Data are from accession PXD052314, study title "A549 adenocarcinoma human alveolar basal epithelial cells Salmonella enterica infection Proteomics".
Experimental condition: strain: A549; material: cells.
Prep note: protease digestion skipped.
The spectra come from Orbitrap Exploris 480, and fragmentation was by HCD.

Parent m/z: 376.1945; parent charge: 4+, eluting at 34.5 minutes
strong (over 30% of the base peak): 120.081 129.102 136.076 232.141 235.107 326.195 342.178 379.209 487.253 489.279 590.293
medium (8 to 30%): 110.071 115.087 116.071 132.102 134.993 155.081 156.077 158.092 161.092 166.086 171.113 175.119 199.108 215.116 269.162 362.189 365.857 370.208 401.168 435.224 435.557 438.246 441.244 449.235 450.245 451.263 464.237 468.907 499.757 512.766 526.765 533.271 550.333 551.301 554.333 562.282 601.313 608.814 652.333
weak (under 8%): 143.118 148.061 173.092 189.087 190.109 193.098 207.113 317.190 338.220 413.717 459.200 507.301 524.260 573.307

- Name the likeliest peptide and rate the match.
  1. PTSDKGRFYAFGR	0.99

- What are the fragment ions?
  120.081 (imm. F) | 136.076 (imm. Y) | 158.092 (y1-17) | 161.092 (int. TS-28) | 171.113 (a2) | 175.119 (y1) | 189.087 (int. TS) | 190.109 (y3^2+) | 199.108 (b2) | 207.113 (int. YA-28) | 215.116 (y2-17) | 232.141 (y2) | 235.107 (int. YA) | 379.209 (y3) | 401.168 (b4) | 435.224 (y11^3+) | 435.557 (y11^3+ M+1) | 450.245 (y4) | 468.907 (y12^3+) | 487.253 (y8^2+) | 524.260 (int. GRFY) | 526.765 (b9^2+) | 551.301 (y9^2+) | 562.282 (b10^2+) | 608.814 (y10^2+) | 652.333 (y11^2+)

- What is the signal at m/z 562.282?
  The signal at m/z 562.282 is annotated b10^2+: the first 10 residues (PTSDKGRFYA), charge 2+.